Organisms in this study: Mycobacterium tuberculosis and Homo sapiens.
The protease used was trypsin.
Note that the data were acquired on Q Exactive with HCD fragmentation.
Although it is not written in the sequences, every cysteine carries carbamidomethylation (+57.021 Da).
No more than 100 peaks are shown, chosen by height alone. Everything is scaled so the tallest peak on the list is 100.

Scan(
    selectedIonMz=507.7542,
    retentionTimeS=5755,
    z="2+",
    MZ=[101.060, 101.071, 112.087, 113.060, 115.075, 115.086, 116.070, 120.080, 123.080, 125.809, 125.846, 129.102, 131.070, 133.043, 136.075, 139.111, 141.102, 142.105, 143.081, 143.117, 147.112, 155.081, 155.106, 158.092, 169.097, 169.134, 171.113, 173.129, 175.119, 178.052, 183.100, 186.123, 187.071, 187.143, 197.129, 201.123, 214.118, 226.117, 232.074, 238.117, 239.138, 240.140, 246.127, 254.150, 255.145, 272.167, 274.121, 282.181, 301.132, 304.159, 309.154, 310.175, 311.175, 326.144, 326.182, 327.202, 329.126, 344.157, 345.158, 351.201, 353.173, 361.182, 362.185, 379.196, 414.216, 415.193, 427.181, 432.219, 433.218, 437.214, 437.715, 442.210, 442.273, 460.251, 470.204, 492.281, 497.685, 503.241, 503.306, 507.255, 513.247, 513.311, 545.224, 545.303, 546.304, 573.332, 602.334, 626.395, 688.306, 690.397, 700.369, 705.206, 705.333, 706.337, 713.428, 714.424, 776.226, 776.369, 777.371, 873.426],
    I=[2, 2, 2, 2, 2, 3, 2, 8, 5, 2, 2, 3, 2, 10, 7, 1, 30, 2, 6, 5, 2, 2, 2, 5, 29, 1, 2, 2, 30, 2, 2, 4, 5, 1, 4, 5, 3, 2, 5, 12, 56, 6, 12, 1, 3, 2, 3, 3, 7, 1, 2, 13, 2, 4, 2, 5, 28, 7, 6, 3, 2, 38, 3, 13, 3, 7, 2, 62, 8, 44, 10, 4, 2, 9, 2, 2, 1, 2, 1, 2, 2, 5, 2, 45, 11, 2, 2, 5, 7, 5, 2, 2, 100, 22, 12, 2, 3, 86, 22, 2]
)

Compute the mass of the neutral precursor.
That works out to 1013.494 Da: (m/z − 1.00728) × 2.

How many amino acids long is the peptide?
Number of residues: 9.

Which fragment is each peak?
{"175.119": "y1 +R", "304.159": "y2 +E", "361.182": "y3 +G", "432.219": "y4 +A", "545.303": "y5 +I", "705.333": "y6 +C", "353.173": "y6^2+", "776.369": "y7 +A", "873.426": "y8 +P", "437.214": "y8^2+", "239.138": "b2 +(fo)-IP", "310.175": "b3 +A", "470.204": "b4 +C", "158.092": "y1-17", "344.157": "y3-17", "415.193": "y4-17", "688.306": "y6-17", "282.181": "a3", "442.210": "a4", "141.102": "internal PA-28", "169.097": "internal PA", "187.071": "internal GE", "232.074": "internal AC", "246.127": "internal CI-28", "274.121": "internal CI", "329.126": "internal PAC", "345.158": "internal ACI", "513.247": "internal PACIA", "112.087": "imm(R-17)", "133.043": "imm(C(cam))", "142.105": "internal PA-28 M+1", "240.140": "b2 M+1", "362.185": "y3 M+1", "433.218": "y4 M+1", "437.715": "y8^2+ M+1", "546.304": "y5 M+1", "706.337": "y6 M+1", "777.371": "y7 M+1"}

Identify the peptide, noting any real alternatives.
{"(fo)-IPACIAGER": "90%"}

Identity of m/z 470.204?
m/z 470.204 is identified as b4, representing the first 4 residues (IPAC), charge 1+.